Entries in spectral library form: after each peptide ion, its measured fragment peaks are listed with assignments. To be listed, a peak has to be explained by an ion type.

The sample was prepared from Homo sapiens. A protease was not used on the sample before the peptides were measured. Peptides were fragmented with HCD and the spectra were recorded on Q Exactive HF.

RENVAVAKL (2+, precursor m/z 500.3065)
868.507=0.08 = b8
740.411=1.00 = b7
723.391=0.04 = b7-NH3
712.416=0.48 = a7
669.373=0.83 = b6
652.350=0.03 = b6-NH3
641.379=0.39 = a6
570.304=0.53 = b5
542.313=0.04 = a5
491.795=0.10 = prec-NH3^2+
491.301=0.11 = prec-H2O^2+
400.200=0.04 = b3
335.192=0.05 = b6^2+
331.237=0.13 = y3
285.656=0.15 = b5^2+
260.199=0.47 = y2
250.137=0.03 = b4^2+
243.172=0.10 = y2-NH3
132.103=0.13 = y1
102.056=0.08 = imm(E)
101.109=0.04 = imm(K)
87.057=0.07 = imm(N)
86.098=0.43 = imm(L/I)
84.082=0.71 = imm(K-NH3)
84.046=0.08 = imm(E-H2O)
72.082=0.56 = imm(V)
Confidence: 0.99

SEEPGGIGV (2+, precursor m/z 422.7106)
557.225=0.10 = b6
539.215=0.03 = b6-H2O
499.292=0.04 = y6
382.212=0.03 = int PGGIG
346.128=0.06 = b3
325.190=0.14 = int PGGI
227.104=0.05 = int EP
217.084=0.24 = b2
212.105=0.18 = int PGG
199.073=0.03 = b2-H2O
189.089=0.18 = a2
175.109=0.82 = y2
171.115=0.04 = int GI
157.099=0.11 = y2-H2O
143.119=0.03 = int GI-CO
118.088=0.51 = y1
102.056=0.17 = imm(E)
86.098=1.00 = imm(L/I)
84.046=0.08 = imm(E-H2O)
72.082=0.62 = imm(V)
70.066=0.60 = imm(P)
60.046=0.04 = a1
Confidence: 0.99

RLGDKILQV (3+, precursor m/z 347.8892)
683.426=0.07 = b6
570.340=0.12 = b5
442.244=0.17 = b4
398.759=0.14 = b7^2+
342.217=0.15 = b6^2+
333.211=0.30 = b6-H2O^2+
327.216=0.03 = b3
276.668=0.02 = b5-H2O^2+
270.194=0.04 = b2
229.120=0.12 = y2-NH3
118.088=0.27 = y1
101.072=0.11 = imm(Q)
86.098=1.00 = imm(L/I)
84.082=0.09 = imm(K-NH3)
84.046=0.43 = imm(Q-NH3)
Confidence: 0.99